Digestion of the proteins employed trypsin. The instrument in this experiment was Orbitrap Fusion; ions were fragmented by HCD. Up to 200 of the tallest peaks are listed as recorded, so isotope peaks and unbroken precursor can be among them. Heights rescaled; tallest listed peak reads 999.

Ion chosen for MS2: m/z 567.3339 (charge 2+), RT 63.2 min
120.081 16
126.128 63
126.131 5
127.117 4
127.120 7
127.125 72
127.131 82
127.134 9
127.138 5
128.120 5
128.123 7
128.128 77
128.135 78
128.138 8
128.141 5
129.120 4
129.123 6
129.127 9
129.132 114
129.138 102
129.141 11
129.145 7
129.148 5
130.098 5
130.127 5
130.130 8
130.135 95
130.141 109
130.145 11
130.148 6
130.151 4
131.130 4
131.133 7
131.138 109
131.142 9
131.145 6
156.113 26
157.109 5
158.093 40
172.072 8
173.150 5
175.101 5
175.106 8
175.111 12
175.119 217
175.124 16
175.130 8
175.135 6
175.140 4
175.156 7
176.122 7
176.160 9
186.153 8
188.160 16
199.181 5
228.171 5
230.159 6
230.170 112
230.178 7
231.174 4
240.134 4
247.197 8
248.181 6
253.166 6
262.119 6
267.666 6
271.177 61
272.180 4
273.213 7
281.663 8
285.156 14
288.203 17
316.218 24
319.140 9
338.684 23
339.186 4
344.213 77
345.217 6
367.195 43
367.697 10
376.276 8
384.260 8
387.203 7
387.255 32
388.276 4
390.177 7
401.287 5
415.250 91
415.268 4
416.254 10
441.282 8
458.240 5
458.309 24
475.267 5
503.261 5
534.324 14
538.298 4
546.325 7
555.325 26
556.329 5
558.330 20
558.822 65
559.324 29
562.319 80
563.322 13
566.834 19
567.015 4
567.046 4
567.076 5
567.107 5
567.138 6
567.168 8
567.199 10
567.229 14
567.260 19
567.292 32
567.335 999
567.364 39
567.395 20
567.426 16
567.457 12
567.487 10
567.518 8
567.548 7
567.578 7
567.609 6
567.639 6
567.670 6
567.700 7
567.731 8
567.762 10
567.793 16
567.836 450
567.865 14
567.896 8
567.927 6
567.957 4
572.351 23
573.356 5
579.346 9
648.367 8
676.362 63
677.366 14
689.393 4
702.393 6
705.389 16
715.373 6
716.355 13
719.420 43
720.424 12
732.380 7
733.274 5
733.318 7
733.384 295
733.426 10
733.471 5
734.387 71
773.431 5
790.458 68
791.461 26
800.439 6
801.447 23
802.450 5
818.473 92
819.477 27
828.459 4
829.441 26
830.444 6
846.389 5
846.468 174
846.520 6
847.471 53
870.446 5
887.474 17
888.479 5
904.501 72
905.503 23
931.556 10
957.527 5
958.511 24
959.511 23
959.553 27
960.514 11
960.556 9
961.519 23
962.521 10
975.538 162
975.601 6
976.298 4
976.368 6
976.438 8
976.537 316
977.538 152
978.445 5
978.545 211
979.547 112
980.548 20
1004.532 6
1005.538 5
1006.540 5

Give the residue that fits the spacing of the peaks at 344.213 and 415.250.
It works out to 71.037, which fits alanine (A) (residue mass 71.037).

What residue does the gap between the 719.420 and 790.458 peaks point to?
The match is alanine (A): gap 71.038, residue mass 71.037.

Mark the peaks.
- p++, 567.335
- b5, 733.384
- y1, 175.119
- b6, 846.468
- reporter, 129.132
- cleaved tag, 230.170
- reporter, 130.141
- reporter, 131.138
- reporter, 129.138
- reporter, 130.135
- a6, 818.473
- b2, 415.250
- reporter, 127.131
- b3, 562.319
- reporter, 128.135
- reporter, 128.128
- b1, 344.213
- reporter, 127.125
- b5 M+1, 734.387
- y7, 790.458
- p-NH3++, 558.822
- b4, 676.362
- reporter, 126.128
- y2-NH3, 271.177
- b6 M+1, 847.471
- y6, 719.420
- y1-NH3, 158.093
- a2, 387.255
- p-NH3++ M+1, 559.324
- b7, 959.553
- a6 M+1, 819.477
- y7 M+1, 791.461
- y5-NH3, 555.325
- b6-NH3, 829.441
- y4, 458.309
- a1, 316.218
- y5, 572.351
- p-H2O++, 558.330
- y2, 288.203
- imm F, 120.081
- a5, 705.389
- a3, 534.324
- b4 M+1, 677.366
- internal NGL, 285.156
- b5-NH3, 716.355
- b3 M+1, 563.322
- y6 M+1, 720.424
- reporter, 129.141
- reporter, 130.145
- a7, 931.556
- b2 M+1, 416.254
- reporter, 129.127
- reporter, 131.142
- internal FNG, 319.140
- reporter, 127.134
- b7 M+1, 960.556
- internal NG, 172.072
- y4-NH3, 441.282
- reporter, 130.130
- reporter, 128.138
- y3-NH3, 384.260
- a4, 648.367
- internal AFNG, 390.177
- reporter, 131.133
- reporter, 128.123
- reporter, 127.120
- reporter, 129.145
- b5-H2O, 715.373
- reporter, 130.148
- b6-NH3 M+1, 830.444
- reporter, 131.145
- internal FN, 262.119
- b1 M+1, 345.217
- y6-NH3, 702.393
- reporter, 127.138
- y7-NH3, 773.431
- y1-H2O, 157.109
- reporter, 126.131
- reporter, 128.141
- y5-NH3 M+1, 556.329
- y3, 401.287
- y5 M+1, 573.356
- b6-H2O, 828.459
- cleaved tag M+1, 231.174
- y2-NH3 M+1, 272.180

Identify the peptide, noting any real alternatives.
(+229.16)-NAFNGLLR
Match confidence: near certain, 99%

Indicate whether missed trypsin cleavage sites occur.
No missed sites.

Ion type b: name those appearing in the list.
b1, b2, b3, b4, b5, b6 and b7.

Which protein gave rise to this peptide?
SD19372p (CG17224, Q8MRW0), residues 147 to 154 (not unique: other genes encoding it, 1).

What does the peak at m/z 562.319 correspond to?
m/z 562.319 is assigned as b3, that is, the first 3 residues (NAF), charge 1+.